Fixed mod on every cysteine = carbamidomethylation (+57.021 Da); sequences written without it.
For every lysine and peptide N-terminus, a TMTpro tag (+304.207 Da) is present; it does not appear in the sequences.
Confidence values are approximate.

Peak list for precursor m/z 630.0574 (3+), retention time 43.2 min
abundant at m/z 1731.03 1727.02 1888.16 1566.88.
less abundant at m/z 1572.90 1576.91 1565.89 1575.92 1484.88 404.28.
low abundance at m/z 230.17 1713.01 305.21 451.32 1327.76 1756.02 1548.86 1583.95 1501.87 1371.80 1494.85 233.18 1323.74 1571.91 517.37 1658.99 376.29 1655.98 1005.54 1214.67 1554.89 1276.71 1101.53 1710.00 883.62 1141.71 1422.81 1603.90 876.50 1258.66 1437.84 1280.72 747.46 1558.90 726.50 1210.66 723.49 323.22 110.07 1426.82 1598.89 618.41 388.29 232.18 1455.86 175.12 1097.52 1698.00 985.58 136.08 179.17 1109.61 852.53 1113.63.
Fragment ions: 305.21 whole tag; 376.29 a1; 404.28 b1; 451.32 y1; 517.37 b2; 618.41 b3; 747.46 b4; 876.50 b5; 883.62 y2; 1005.54 b6; 1141.71 y4; 1371.80 y6; 1437.84 b7; 1484.88 y7; 1888.16 precursor
Best candidate: VLTEEEKK
Certainty: strong, 90%
Elemental formula: C66[13C]21H149N13[15N]6O25 | Monoisotopic mass: 1887.1499 Da | Explained intensity: 26% | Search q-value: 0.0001 | From protein: Secretogranin-1 (Chgb, O35314) | Location: 645-652 | Measured neutral mass: 1887.150 Da

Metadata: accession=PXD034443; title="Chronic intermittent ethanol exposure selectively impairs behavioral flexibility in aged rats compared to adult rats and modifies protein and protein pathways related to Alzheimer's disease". The biological source of the sample is Rattus norvegicus. The sample: material: hippocampus; time: aged (70 weeks old at start); tmt mix: ethanol gavage and water gavage rats; fraction: 3. The protease here was trypsin. Mass spectrometer used: Q Exactive HF.